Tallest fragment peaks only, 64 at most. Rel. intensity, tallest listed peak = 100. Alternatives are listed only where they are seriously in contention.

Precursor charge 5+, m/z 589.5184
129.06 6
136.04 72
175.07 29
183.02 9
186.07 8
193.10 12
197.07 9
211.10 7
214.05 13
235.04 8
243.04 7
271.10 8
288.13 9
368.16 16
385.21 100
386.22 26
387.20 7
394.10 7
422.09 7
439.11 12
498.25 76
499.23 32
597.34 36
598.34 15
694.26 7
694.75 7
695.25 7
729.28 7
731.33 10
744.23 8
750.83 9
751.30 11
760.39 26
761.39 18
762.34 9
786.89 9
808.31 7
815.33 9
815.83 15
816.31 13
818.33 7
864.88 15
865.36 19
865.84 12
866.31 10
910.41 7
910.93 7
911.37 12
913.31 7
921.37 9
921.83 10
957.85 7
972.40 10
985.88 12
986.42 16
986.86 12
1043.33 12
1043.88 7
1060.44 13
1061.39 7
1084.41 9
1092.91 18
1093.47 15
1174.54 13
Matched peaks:
175.07,y1+ +R
288.13,y2+ +I
385.21,y3+ +P
193.10,y3++
498.25,y4+ +L
597.34,y5+ +V
760.39,y6+ +Y
818.33,y13++
910.41,y15++ +IA
214.05,b2+ +VN
271.10,b3+ +G
1092.91,b20++
1174.54,b21++ +Y
816.31,b22+++ +V
368.16,y3-NH3+
197.07,b2-NH3+
439.11,b5-NH3+
186.07,a2+
243.04,a3+
136.04,imm. Y
386.22,y3+ isotope
499.23,y4+ isotope
598.34,y5+ isotope
Leading candidate: VNGGQVMSTHIIARPHENLEYVLPIR
Certainty: 90%
Modified residues: none
Chemical formula: C130H211N39O37S
Explained intensity: 58%
Bonds covered: 10 of 25
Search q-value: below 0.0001
Protein's organism: Trichodesmium erythraeum
Measured neutral mass: 2942.556 Da
Residues the ladder does not order: V1-N2, G4-I11, I12-A13, R14-E20

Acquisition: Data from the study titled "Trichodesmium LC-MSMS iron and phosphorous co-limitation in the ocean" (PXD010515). Taxonomy: Trichodesmium erythraeum IMS101. The sample: strain: IMS101. Protease for the digest: trypsin. Analysis was carried out on Orbitrap Fusion. Fragment m/z values are accurate only to about 0.5.